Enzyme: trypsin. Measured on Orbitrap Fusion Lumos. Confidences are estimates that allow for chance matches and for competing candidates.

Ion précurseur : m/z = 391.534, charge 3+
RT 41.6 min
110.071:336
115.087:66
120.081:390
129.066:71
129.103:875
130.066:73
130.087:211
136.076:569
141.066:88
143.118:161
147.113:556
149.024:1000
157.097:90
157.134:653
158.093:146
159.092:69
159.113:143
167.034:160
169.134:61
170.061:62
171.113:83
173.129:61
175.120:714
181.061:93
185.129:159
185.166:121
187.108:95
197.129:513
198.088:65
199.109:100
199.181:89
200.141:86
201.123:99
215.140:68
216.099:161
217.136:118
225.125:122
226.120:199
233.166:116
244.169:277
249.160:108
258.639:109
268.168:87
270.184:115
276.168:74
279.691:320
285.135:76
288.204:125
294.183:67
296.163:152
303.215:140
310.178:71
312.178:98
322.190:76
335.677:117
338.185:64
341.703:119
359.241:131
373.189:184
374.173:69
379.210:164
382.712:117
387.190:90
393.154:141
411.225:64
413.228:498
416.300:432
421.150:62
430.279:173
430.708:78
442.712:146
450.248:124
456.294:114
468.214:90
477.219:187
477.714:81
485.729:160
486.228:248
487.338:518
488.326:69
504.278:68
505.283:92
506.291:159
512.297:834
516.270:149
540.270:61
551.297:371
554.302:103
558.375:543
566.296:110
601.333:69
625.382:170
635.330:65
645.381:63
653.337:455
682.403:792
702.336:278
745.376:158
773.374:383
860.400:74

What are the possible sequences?
ALQDGHTQFR
Estimated probability: 99%
Alternatives: -

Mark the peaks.
110.071 is immonium H; 120.081 is immonium F; 157.134 is a2; 158.093 is y1-NH3; 175.120 is y1; 185.129 is b2; 296.163 is b3-NH3; 322.190 is y2; 335.677 is y5-H2O^2; 373.189 is y6^2; 430.708 is y7^2; 450.248 is y3; 468.214 is b5-NH3; 485.729 is y8-H2O^2; 486.228 is y8-NH3^2; 551.297 is y4; 745.376 is y6; 860.400 is y7

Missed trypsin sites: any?
No, none.